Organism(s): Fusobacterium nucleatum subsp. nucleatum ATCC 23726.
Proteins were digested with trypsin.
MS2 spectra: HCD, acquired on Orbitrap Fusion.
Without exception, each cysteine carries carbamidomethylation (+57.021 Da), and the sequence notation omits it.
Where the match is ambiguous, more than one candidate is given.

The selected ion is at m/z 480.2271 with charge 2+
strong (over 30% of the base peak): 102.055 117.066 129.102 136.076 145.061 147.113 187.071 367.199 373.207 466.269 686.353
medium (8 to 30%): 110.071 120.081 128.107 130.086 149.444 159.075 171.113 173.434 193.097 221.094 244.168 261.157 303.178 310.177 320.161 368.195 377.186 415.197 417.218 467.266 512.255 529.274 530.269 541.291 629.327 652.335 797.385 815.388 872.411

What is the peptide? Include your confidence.
1. SGEGYVGYK	almost certain

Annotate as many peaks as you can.
367.199 [y3]; 686.353 [y6]; 129.102 [y1-H2O]; 145.061 [b2]; 466.269 [y4]; 147.113 [y1]; 136.076 [imm(Y)]; 102.055 [imm(E)]; 117.066 [a2]; 187.071 [internal GE]; 310.177 [y2]; 130.086 [y1-NH3]; 815.388 [y7]; 872.411 [y8]; 320.161 [internal GYV]; 797.385 [y7-H2O]; 629.327 [y5]; 159.075 [internal GE-CO]

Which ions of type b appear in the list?
b2.

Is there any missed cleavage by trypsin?
It has none.

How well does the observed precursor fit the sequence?
The m/z calculates to 480.2271, so the error is 0.0 ppm.

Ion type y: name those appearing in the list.
y1, y2, y3, y4, y5, y6, y7 and y8.